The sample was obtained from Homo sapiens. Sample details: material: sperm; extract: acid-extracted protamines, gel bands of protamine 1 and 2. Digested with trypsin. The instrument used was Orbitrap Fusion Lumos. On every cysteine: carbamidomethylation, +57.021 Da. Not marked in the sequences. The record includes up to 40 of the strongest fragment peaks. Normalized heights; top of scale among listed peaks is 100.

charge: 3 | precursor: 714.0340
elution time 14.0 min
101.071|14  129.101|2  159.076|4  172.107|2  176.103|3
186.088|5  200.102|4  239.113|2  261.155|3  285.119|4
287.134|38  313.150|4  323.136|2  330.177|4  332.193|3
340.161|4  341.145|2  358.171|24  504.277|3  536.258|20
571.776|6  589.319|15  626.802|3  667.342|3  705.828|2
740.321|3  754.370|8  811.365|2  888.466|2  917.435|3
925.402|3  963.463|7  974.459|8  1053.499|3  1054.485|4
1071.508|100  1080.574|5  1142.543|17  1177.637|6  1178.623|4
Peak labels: 1080.574 y10+ | 1177.637 y11+ +P | 589.319 y11++ | 239.113 b2+ +HT | 963.463 b9+ | 129.101 y1-H2O+ | 101.071 Q immonium
Candidates:
* HTLSPQNANPPSGQDVPRPK (prob. 60%)
Observed mass: 2139.080 Da
Another precursor seems to contribute: TGQAPGYSYTAANK (2+, m/z 714.84): 159.076 b2+ | 261.155 y2+ | 287.134 b3+ | 332.193 y3+ | 358.171 b4+ | 504.277 y5+ | 667.342 y6+ | 754.370 y7+ | 917.435 y8+ | 925.402 b9+ | 974.459 y9+ | 1071.508 y10+ | 1142.543 y11+